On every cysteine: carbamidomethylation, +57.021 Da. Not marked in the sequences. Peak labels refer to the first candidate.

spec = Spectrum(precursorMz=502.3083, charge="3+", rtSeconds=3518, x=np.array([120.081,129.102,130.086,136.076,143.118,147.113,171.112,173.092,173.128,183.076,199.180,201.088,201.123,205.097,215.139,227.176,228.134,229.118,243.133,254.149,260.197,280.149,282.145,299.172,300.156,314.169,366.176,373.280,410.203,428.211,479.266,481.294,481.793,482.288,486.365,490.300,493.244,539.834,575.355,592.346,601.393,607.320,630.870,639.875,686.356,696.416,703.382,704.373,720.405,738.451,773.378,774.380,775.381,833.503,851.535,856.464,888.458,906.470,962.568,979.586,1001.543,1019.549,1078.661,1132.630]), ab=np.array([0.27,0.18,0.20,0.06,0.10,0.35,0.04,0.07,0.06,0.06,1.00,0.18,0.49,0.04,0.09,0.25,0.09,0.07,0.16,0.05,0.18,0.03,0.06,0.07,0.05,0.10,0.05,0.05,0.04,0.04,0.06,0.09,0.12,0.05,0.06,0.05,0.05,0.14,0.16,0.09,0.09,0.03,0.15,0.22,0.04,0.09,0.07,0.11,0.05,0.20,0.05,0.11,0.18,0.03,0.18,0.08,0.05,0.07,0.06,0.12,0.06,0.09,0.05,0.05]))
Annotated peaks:
ion	m/z
y1	147.113
y2	260.197
y3	373.280
y4	486.365
y5	601.393
y6	738.451
y7	851.535
y8	979.586
y8(2+)	490.300
y9	1078.661
y9(2+)	539.834
y10(2+)	575.355
y11(2+)	639.875
y12(2+)	696.416
b2	227.176
b9	1019.549
b10	1132.630
y1-H2O	129.102
y1-NH3	130.086
y8-NH3	962.568
y8-H2O(2+)	481.294
y11-H2O(2+)	630.870
b9-H2O	1001.543
a2	199.180
int(AV-CO)	143.118
int(AV)	171.112
int(EA-CO)	173.092
int(EA-H2O)	183.076
int(EA)	201.088
int(DL-CO)	201.123
int(LE-CO)	215.139
int(VQ)	228.134
int(DL)	229.118
int(LE)	243.133
int(EAV-H2O)	282.145
int(AVQ)	299.172
int(EAV)	300.156
int(LEA)	314.169
int(LHD)	366.176
int(EAVQ)	428.211
Peptide matches:
1. LLEAVQLHDLLIK (99%)
Error: +0.4 ppm | Cleavages seen: 12 of 12 | Source protein: Ubiquinone biosynthesis protein (PSYICH_LOCUS2967, A0A9P0G906) | Species: Psylliodes chrysocephalus

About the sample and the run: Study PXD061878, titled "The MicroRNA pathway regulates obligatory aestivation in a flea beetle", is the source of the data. Sampled organism(s): Psylliodes chrysocephalus. Experimental condition: material: whole body, adult females (pool of 4). The proteins had been digested by trypsin. Recorded with HCD fragmentation (instrument: Q Exactive).